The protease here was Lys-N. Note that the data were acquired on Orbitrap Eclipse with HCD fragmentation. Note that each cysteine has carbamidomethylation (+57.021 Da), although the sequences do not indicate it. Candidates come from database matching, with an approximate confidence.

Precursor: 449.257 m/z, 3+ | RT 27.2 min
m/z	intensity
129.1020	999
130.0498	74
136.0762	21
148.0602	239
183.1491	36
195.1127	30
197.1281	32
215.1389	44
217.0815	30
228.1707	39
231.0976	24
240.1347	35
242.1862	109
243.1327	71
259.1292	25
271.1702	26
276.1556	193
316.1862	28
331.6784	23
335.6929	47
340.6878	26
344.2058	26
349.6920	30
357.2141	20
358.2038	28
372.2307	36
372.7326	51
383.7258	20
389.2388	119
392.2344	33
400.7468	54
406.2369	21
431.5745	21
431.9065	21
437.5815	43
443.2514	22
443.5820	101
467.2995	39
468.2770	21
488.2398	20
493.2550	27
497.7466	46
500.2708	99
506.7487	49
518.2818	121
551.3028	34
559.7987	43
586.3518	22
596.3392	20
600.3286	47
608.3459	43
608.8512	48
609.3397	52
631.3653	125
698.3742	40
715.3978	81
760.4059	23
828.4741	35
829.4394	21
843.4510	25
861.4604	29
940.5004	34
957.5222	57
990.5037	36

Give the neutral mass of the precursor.
Taking the proton mass 1.00728 off the m/z and then multiplying by 3 gives 1344.749 Da.

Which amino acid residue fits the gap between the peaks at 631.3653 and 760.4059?
Peak-to-peak difference 129.0406; matches glutamate (E), residue mass 129.0426.

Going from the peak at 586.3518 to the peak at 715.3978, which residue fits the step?
Observed 129.0460, residue mass 129.0426, matched to glutamate (E).

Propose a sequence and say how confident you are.
KVKETELELKE 99%

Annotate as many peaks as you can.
{"y1-18": 130.0498, "y1": 148.0602, "internal EL-28": 215.1389, "b2": 228.1707, "internal ET": 231.0976, "internal LK": 242.1862, "internal EL": 243.1327, "y2-17": 259.1292, "y2": 276.1556, "y5^2": 316.1862, "b6-17^2": 349.6920, "internal VKE": 357.2141, "b6^2": 358.2038, "y3": 389.2388, "b7-17^2": 406.2369, "precursor-18^3": 443.2514, "precursor-17^3": 443.5820, "b4-18": 467.2995, "b4-17": 468.2770, "y4-18": 500.2708, "y4": 518.2818, "y9^2": 559.7987, "b5": 586.3518, "y10-18^2": 600.3286, "y10^2": 609.3397, "y5": 631.3653, "b6-17": 698.3742, "b6": 715.3978, "y6": 760.4059, "b7": 828.4741, "y7-18": 843.4510, "y7": 861.4604, "b8-17": 940.5004, "b8": 957.5222, "y8": 990.5037}

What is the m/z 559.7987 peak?
You are looking at y9^2 at m/z 559.7987, which corresponds to the last 9 residues (KETELELKE), charge 2+.

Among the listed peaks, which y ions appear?
y1, y2, y3, y4, y5, y6, y7, y8, y9 and y10.

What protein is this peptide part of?
Septin-8 (SEPTIN8, Q92599), residues 351 to 361.